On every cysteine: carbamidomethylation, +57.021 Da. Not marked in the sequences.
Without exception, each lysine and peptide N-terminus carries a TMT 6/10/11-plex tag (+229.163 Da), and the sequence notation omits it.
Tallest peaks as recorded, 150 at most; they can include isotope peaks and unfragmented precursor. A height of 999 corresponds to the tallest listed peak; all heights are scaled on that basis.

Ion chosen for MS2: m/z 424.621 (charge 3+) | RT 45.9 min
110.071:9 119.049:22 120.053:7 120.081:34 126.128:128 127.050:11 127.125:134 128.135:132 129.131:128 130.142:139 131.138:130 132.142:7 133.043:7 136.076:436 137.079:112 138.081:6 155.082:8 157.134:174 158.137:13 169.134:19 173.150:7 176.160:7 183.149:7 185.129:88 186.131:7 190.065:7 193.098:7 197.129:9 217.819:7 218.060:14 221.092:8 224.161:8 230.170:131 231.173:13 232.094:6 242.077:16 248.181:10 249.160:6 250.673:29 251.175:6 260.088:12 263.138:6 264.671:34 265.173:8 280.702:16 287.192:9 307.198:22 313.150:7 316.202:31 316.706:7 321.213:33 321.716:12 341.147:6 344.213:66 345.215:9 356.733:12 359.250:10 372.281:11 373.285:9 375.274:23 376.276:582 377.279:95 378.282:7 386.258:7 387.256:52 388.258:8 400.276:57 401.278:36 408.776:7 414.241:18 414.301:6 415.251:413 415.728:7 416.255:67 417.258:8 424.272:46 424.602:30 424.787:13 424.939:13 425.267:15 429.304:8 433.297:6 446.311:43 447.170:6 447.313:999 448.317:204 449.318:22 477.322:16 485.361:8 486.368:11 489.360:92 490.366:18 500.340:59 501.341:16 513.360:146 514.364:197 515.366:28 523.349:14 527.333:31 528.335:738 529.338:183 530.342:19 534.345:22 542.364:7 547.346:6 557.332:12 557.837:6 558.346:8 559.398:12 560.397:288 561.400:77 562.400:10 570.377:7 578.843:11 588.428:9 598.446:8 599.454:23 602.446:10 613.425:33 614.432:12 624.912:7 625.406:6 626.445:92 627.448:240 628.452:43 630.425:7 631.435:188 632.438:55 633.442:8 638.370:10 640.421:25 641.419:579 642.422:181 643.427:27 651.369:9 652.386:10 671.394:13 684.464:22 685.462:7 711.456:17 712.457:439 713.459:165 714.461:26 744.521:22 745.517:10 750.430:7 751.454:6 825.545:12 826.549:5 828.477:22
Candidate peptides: {"NALLALAK": "99%"}
Calculated monoisotopic mass: 1270.8379 Da | Share of listed intensity explained: 73% | Backbone bonds with an ion: 7 of 7 | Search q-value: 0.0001 | Protein: Annexin A1 (Anxa1, P07150) | Organism: Rattus norvegicus
Peak annotations: 126.128 [tag reporter] | 127.125 [tag reporter] | 128.135 [tag reporter] | 129.131 [tag reporter] | 130.142 [tag reporter] | 131.138 [tag reporter] | 132.142 [tag reporter iso1] | 157.134 [internal-AL-CO] | 158.137 [internal-AL-CO iso1] | 185.129 [internal-AL] | 186.131 [internal-AL iso1] | 224.161 [y2++] | 230.170 [tag ion] | 231.173 [tag ion iso1] | 280.702 [y3++] | 344.213 [b1+] | 345.215 [b1+ iso1] | 359.250 [y1-NH3+] | 376.276 [y1+] | 377.279 [y1+ iso1] | 378.282 [y1+ iso2] | 387.256 [a2+] | 388.258 [a2+ iso1] | 415.251 [b2+] | 416.255 [b2+ iso1] | 417.258 [b2+ iso2] | 429.304 [y6++] | 447.313 [y2+] | 448.317 [y2+ iso1] | 449.318 [y2+ iso2] | 500.340 [a3+] | 501.341 [a3+ iso1] | 528.335 [b3+] | 529.338 [b3+ iso1] | 530.342 [b3+ iso2] | 560.397 [y3+] | 561.400 [y3+ iso1] | 562.400 [y3+ iso2] | 613.425 [y4-H2O+] | 614.432 [y4-H2O+ iso1] | 631.435 [y4+] | 632.438 [y4+ iso1] | 633.442 [y4+ iso2] | 641.419 [b4+] | 642.422 [b4+ iso1] | 643.427 [b4+ iso2] | 684.464 [a5+] | 685.462 [a5+ iso1] | 712.457 [b5+] | 713.459 [b5+ iso1] | 714.461 [b5+ iso2] | 744.521 [y5+] | 825.545 [b6+] | 826.549 [b6+ iso1]

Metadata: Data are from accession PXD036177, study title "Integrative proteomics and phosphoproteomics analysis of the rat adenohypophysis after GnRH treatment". The material is from Rattus norvegicus. The proteins underwent trypsin digestion. Data were collected with HCD fragmentation on Q Exactive HF.